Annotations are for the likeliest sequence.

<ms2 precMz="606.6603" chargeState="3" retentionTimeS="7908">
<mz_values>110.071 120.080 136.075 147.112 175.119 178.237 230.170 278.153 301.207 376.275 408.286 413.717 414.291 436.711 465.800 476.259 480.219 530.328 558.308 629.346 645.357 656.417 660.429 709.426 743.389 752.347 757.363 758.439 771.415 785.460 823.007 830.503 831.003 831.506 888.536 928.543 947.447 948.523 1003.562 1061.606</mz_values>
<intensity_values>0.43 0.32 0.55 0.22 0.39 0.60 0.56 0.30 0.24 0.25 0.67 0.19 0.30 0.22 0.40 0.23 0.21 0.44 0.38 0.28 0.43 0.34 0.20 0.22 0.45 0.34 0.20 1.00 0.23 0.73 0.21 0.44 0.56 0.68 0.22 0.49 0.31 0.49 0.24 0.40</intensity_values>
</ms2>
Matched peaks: 175.12 (y1) | 230.17 (intact tag) | 301.21 (b1) | 530.33 (y4) | 558.31 (b3) | 629.35 (b4) | 645.36 (y5) | 743.39 (b5) | 758.44 (y6) | 928.54 (y8) | 947.45 (b7)
Potential peptides:
1. [+229.1629]-AQEANM[+15.9949]GLLDEILR [high]
Modifications: a TMT 6/10/11-plex tag on the N-terminus and oxidation on M6
Elemental formula: C74[13C]4H133N20[15N]O26S
Share of listed intensity explained: 32%
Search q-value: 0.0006
Protein match: Saccharopine dehydrogenase (NAD(+), L-glutamate-forming) (AASS, A0ABI7W0N0)
Order taken from the database: Q2-E3, E11-L13

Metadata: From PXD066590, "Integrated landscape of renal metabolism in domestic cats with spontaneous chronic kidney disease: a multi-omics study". Origin (species): Felis catus. The sample: material: kidney medulla. Enzyme: trypsin. Note that the instrument was Orbitrap Fusion Lumos.